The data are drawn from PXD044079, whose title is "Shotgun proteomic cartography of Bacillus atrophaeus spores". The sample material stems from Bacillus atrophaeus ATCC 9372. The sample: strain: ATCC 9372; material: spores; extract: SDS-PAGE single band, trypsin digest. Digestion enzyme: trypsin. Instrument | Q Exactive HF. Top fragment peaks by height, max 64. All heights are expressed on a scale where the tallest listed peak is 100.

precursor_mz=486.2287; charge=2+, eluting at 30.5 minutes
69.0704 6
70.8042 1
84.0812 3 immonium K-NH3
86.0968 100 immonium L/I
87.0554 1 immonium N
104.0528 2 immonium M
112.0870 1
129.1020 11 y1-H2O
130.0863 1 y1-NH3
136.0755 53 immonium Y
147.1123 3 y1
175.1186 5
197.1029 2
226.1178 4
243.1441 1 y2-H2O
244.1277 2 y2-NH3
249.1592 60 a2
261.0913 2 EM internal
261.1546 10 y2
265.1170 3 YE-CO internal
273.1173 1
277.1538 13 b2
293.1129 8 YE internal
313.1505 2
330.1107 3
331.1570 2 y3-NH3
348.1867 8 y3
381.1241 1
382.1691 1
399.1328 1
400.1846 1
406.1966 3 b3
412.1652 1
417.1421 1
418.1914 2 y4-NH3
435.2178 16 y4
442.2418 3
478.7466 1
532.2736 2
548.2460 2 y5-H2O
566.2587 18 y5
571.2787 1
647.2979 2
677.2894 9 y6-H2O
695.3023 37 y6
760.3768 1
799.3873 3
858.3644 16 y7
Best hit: IYEMSSNK, probability 0.99
PTMs: none
Intensity explained: 90%
Protein match: CotJC protein (BATR1942_10415, A0ABM5LYM1)
Location: 162-169
Species: Bacillus atrophaeus